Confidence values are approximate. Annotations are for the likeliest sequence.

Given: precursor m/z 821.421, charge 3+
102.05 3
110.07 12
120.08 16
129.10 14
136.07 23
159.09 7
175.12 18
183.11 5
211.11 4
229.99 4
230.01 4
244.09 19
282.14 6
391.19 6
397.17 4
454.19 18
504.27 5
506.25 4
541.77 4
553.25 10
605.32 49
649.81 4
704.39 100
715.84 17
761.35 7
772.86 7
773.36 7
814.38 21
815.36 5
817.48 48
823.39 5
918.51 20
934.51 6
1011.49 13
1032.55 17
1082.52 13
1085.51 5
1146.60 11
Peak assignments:
| m/z | ion |
|---|---|
| 704.39 | y6 |
| 605.32 | y5 |
| 817.48 | y7 |
| 814.38 | b16-H2O 2+ |
| 918.51 | y8 |
| 244.09 | internal-ADG |
| 175.12 | y1 |
| 454.19 | b5 |
| 715.84 | b14 2+ |
| 1032.55 | y9 |
| 120.08 | imm F |
| 1011.49 | b10 |
| 1082.52 | b11 |
| 110.07 | imm H |
| 1146.60 | y10 |
| 553.25 | b6 |
| 773.36 | b15 2+ isotope |
| 761.35 | b8 |
| 772.86 | b15 2+ |
| 282.14 | b3 |
| 391.19 | y3 |
| 504.27 | y4 |
| 823.39 | b16 2+ |
| 183.11 | a2 |
| 541.77 | b11 2+ |
| 649.81 | b13-H2O 2+ |
| 211.11 | b2 |
| 506.25 | b10 2+ |
| 397.17 | b4 |
Peptide candidates:
#1 [Gln->pyro-Glu]-QVADGVAHIHASFNNTIVTITDR (prob. 0.99)
Monoisotopic mass: 2461.2350 Da
Explained intensity: 87%
Bonds covered: 17 of 22
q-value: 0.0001
Protein match: Small ribosomal subunit protein uS11 (rpsK, P66367)
Position in protein: 15-37
Precursor neutral mass: 2461.241 Da
Residues the ladder does not order: Q1-V2, A7-H8, I9-H10, S12-F13, T21-D22

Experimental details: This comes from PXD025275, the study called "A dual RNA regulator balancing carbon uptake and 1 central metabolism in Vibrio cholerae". The sample material stems from Vibrio cholerae O1 biovar El Tor str. N16961. Co-immunoprecipitation proteomics to identify proteins binding the small protein VcdP in Vibrio cholerae. Wild-type cells carrying an empty vector control or a SPA-tagged VcdP over-expression plasmid were pulled down with anti-FLAG antibody, in three replicates each. Experimental condition: material: cell lysate immunoprecipitate; genotype: wild type with empty vector control; treatment: anti-FLAG pull-down; medium: LB; time: mid-log phase. The digest was prepared with trypsin. Fragmentation by HCD; spectra measured on Q Exactive Plus.